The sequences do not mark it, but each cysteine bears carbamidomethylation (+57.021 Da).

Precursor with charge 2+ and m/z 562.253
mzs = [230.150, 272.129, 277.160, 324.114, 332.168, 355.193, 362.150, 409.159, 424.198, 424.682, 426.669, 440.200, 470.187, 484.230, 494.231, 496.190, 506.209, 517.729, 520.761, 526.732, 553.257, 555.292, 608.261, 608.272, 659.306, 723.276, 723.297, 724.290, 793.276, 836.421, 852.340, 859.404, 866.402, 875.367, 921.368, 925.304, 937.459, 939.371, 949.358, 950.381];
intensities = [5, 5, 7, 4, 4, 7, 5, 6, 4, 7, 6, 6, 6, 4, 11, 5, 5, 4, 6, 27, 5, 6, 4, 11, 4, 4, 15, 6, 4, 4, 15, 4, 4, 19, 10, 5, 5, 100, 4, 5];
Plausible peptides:
1. ALSEDNAM(+15.99)EK, near certain, 99%
Mods: oxidation on M8 | Elemental formula: C44H74N12O20S | Bond coverage: 6 of 9 | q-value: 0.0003 | Order not fixed by the main ion series: A7-K10
Peaks accounted for: 362.150 (y6²⁺), 426.669 (y7²⁺), 470.187 (y8²⁺), 494.231 (y4), 517.729 (y9-H2O²⁺), 526.732 (y9²⁺), 608.272 (y5), 723.297 (y6), 852.340 (y7), 875.367 (y8-CH4SO), 921.368 (y8-H2O), 939.371 (y8)

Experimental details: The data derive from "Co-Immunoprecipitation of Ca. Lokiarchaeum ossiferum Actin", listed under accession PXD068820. Origin (species): Candidatus Lokiarchaeum ossiferum. The sample: material: formaldehyde-crosslinked cell lysate; treatment: IgG beads (control); extract: immunoprecipitation, on-bead digest. The proteins were cleaved with trypsin. Mass spectrometer: timsTOF HT.